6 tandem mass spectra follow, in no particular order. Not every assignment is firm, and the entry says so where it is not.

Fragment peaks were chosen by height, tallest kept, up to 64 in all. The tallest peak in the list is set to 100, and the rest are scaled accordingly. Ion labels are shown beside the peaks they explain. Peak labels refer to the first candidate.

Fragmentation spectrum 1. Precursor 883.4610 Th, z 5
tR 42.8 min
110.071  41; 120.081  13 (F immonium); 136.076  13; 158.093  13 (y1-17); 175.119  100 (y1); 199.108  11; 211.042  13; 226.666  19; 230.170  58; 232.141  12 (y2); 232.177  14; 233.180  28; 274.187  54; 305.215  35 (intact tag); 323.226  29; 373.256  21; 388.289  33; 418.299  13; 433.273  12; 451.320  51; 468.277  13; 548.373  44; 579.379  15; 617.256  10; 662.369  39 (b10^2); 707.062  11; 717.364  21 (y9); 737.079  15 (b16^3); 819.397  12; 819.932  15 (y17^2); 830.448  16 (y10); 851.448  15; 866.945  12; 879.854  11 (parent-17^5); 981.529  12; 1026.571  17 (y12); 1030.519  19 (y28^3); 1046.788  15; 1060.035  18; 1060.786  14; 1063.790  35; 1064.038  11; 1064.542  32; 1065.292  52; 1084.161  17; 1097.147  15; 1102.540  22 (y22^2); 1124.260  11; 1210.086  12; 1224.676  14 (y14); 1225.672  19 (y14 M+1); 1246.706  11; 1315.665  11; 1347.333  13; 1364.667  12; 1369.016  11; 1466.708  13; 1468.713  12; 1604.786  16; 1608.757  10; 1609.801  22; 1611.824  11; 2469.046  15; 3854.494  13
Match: (tmtpro)-NRPPLPAGTN(deam)SK(tmtpro)GPPDFSSDEEREPTPVLGSGAAAAGR with an M+1 precursor
Confidence: 25%
Not ruled out: (tmtpro)-N(deam)RPPLPAGTNSK(tmtpro)GPPDFSSDEEREPTPVLGSGAAAAGR with an M+1 precursor (25%); (tmtpro)-NRPPLPAGTNSK(tmtpro)GPPDFSSDEEREPTPVLGSGAAAAGR with an M+2 precursor (10%); something else (40%)
Neutral mass: 4412.269 Da (M+1 peak)

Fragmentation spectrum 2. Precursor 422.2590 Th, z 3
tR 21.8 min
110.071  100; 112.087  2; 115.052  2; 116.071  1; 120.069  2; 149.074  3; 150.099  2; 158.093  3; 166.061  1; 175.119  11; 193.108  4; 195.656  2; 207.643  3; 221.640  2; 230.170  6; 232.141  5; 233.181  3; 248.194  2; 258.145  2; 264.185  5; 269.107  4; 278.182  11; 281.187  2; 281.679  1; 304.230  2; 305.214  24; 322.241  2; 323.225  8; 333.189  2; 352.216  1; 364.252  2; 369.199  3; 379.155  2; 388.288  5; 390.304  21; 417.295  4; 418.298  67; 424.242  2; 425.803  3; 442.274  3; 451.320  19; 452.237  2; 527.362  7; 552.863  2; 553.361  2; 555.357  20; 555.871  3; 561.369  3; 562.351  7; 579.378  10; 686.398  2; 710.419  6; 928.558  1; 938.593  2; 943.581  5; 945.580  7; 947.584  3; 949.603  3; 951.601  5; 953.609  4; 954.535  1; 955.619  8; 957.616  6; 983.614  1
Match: no reliable match
Neutral mass: 1263.755 Da

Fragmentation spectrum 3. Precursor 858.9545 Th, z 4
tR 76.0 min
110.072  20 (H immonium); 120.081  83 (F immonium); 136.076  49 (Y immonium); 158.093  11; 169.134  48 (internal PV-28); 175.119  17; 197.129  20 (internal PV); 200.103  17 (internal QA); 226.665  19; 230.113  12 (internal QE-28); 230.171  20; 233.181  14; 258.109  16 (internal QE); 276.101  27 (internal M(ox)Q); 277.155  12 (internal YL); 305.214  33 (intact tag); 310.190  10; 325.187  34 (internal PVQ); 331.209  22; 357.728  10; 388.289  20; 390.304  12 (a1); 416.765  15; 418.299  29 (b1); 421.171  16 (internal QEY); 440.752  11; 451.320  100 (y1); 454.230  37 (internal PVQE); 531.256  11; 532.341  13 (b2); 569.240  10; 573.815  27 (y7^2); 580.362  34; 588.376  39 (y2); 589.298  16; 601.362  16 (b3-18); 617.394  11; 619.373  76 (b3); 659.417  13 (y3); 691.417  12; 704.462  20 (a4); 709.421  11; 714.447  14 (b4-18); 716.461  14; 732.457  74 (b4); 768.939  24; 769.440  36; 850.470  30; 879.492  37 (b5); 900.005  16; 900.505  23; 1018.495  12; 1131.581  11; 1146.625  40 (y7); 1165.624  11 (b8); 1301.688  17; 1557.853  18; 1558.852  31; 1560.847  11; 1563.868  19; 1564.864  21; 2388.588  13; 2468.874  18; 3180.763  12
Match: (tmtpro)-LNSIM(ox)QASLPVQEYLFMPFDQAHK(tmtpro) with an M+1 precursor
Confidence: 85%
Not ruled out: something else (15%)
Backbone bonds with an ion: 10 of 23
Neutral mass: 3431.789 Da (M+1 peak)
Residues the ladder does not order: Q6-S8, L9-M17, P18-Q21

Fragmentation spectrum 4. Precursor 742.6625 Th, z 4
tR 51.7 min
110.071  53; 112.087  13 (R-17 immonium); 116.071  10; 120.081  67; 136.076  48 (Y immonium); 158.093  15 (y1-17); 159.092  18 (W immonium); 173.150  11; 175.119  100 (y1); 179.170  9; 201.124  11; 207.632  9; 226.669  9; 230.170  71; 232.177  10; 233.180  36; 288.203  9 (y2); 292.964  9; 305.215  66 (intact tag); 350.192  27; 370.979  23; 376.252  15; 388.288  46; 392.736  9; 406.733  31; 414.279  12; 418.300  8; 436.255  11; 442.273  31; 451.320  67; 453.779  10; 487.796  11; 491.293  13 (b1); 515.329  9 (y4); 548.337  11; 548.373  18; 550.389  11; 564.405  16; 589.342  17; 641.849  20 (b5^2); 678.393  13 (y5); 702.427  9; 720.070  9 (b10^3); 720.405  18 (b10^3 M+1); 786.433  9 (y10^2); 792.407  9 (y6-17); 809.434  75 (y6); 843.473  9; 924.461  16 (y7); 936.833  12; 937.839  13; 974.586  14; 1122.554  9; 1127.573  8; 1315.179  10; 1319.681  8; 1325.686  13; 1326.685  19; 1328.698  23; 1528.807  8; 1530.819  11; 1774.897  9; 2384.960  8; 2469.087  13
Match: (tmtpro)-WK(tmtpro)DEDISQK(tmtpro)DMYNIIR with an M+1 precursor
Confidence: 99%
Backbone bonds with an ion: 9 of 15
Neutral mass: 2966.621 Da (M+1 peak)
Residues the ladder does not order: K2-D5, S7-K9, N13-I14

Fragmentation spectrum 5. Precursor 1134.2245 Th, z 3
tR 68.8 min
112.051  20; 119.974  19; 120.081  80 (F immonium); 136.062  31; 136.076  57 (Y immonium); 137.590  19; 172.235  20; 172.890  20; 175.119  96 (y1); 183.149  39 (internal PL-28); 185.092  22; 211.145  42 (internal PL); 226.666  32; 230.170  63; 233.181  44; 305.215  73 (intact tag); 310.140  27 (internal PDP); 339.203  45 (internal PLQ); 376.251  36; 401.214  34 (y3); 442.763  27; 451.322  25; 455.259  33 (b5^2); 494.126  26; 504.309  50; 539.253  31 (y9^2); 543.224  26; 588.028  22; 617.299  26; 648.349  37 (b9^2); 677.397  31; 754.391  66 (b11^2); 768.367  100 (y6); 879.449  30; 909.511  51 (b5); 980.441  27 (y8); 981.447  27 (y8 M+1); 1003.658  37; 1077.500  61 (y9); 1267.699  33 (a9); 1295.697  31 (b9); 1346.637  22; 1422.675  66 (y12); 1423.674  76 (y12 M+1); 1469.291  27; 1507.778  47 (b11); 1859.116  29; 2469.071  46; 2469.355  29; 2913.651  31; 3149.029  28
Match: (tmtpro)-RYLGDASVEPDPLQMPTFPPDYGFPER with an M+2 precursor
Confidence: 85%
Not ruled out: (tmtpro)-RYLGDASVEPDPLQ(deam)MPTFPPDYGFPER with an M+1 precursor (5%)
Backbone bonds with an ion: 9 of 26
Neutral mass: 3399.652 Da (M+2 peak)
Residues the ladder does not order: R1-D5, A6-E9, P10-D11, P12-M15, P16-F18, P20-D21, Y22-F24, P25-E26

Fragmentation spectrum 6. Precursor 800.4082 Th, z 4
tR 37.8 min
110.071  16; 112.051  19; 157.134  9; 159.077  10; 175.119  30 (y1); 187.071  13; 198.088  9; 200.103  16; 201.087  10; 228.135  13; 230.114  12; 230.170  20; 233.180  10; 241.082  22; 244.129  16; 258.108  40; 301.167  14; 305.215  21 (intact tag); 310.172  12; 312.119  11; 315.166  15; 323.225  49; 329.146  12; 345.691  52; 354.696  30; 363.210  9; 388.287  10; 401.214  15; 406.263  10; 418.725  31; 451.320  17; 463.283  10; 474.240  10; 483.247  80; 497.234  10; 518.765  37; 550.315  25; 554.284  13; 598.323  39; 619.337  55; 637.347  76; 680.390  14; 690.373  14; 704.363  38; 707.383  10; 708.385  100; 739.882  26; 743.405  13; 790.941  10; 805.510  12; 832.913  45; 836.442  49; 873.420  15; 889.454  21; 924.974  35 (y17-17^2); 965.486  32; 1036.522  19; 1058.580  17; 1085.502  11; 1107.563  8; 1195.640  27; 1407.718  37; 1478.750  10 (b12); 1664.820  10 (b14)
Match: (tmtpro)-ISGNLDSPEGGFDAIMQVAVCGSLIGWR with an M+2 precursor
Confidence: 55%
Not ruled out: something else (45%)
Neutral mass: 3197.604 Da (M+2 peak)

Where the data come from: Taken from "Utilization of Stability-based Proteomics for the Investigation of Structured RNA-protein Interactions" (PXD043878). Sample from Homo sapiens. Experimental condition: strain: LNCaP; material: nuclear lysate. The peptides come from proteins digested with trypsin. Instrument and fragmentation method: Orbitrap Exploris 480, HCD.